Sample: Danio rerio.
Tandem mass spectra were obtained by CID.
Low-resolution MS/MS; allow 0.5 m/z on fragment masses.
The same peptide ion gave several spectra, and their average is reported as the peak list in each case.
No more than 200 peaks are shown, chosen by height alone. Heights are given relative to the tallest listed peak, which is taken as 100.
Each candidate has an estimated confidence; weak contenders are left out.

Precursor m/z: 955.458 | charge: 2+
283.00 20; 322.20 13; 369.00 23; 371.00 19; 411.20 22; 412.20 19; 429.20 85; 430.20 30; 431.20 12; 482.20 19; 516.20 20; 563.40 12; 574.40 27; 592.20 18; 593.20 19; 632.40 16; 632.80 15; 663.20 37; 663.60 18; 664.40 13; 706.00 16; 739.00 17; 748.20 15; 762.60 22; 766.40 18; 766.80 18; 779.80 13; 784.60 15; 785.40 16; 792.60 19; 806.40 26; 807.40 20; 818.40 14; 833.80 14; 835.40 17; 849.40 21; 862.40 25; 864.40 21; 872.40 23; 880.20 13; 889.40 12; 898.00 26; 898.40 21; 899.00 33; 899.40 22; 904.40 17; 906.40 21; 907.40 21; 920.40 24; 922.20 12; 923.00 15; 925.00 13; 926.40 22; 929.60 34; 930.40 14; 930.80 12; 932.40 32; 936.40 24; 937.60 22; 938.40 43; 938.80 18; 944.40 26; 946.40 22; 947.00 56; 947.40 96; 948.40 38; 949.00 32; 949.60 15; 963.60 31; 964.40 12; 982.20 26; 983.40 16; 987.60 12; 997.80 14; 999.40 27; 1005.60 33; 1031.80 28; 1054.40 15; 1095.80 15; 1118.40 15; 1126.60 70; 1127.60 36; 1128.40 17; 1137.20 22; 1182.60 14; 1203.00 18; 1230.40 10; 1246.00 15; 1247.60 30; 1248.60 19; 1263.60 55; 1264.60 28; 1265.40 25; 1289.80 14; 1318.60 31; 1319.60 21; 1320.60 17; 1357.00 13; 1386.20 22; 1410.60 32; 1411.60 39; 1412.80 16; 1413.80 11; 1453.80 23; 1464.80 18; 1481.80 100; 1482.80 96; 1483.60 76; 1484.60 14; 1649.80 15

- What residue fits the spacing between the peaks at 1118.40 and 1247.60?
  Spacing 129.20 -> glutamate (E), residue mass 129.04.

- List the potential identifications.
  DAISIFHYGGGEAYPANK, 99%

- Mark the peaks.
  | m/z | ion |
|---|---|
| 429.20 | y4 |
| 592.20 | y5 |
| 663.20 | y6 |
| 849.40 | y8 |
| 906.40 | y9 |
| 963.60 | y10 |
| 1126.60 | y11 |
| 1263.60 | y12 |
| 632.40 | y12²⁺ |
| 1410.60 | y13 |
| 706.00 | y13²⁺ |
| 762.60 | y14²⁺ |
| 862.40 | y16²⁺ |
| 898.00 | y17²⁺ |
| 947.40 | b8 |
| 1118.40 | b11 |
| 1247.60 | b12 |
| 1318.60 | b13 |
| 1481.80 | b14 |
| 1649.80 | b16 |
| 411.20 | y4-H2O |
| 766.40 | b7-H2O |
| 482.20 | b5-H2O or y10²⁺ |
| 430.20 | y4 iso1 |
| 948.40 | b8 iso1 |
| 964.40 | y10 iso1 |
| 1127.60 | y11 iso1 |
| 1248.60 | b12 iso1 |
| 1264.60 | y12 iso1 |
| 1319.60 | b13 iso1 |
| 1482.80 | b14 iso1 |

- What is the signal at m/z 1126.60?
  Peak m/z 1126.60 -> y11: the last 11 residues (YGGGEAYPANK), charge 1+.

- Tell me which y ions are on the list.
  y4, y5, y6, y8, y9, y10, y11, y12, y13, y14, y16 and y17.